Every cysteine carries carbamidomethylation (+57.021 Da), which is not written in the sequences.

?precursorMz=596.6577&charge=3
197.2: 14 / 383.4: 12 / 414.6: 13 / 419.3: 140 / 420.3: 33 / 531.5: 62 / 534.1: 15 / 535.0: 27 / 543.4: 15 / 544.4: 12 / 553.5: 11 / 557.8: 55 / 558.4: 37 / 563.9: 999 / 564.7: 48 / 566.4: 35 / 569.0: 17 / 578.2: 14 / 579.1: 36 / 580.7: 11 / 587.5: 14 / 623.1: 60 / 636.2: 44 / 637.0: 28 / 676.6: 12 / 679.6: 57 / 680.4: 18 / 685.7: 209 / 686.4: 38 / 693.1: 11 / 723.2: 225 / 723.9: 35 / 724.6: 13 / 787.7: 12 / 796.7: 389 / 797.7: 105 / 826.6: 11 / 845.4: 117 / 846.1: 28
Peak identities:
| m/z | ion |
|---|---|
| 419.3 | y3 |
| 566.4 | y9++ |
| 623.1 | y10++ |
| 679.6 | y11++ |
| 723.2 | y12++ |
| 796.7 | y13++ |
| 531.5 | y13+++ |
| 845.4 | y14++ |
| 563.9 | y14+++ |
| 535.0 | b10++ |
| 685.7 | b12++ |
| 420.3 | y3 isotope |
First choice: VPFSLLR(+14.02)GPSWDPFR
Confidence: very high, 99%
Modified residues: methylation on R7 | Chemical formula: C86H126N22O20 | Theoretical neutral mass: 1786.9519 Da | Mass error: -0.3 ppm | Protein match: Heat shock protein beta-1 (HSPB1, P04792) | Residues: 6-20 | Species: Homo sapiens | Precursor neutral mass: 1786.951 Da

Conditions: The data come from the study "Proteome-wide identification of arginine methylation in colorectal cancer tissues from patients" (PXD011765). Species of origin: Homo sapiens. Conditions of this sample: material: colon tumour tissue, pooled from 10 patients; clinical group: colorectal cancer stage II and III. The enzyme used for digestion was trypsin. How were the spectra acquired? On LTQ Orbitrap Velos, using CID. Fragment masses are of low resolution, good to about 0.5 m/z.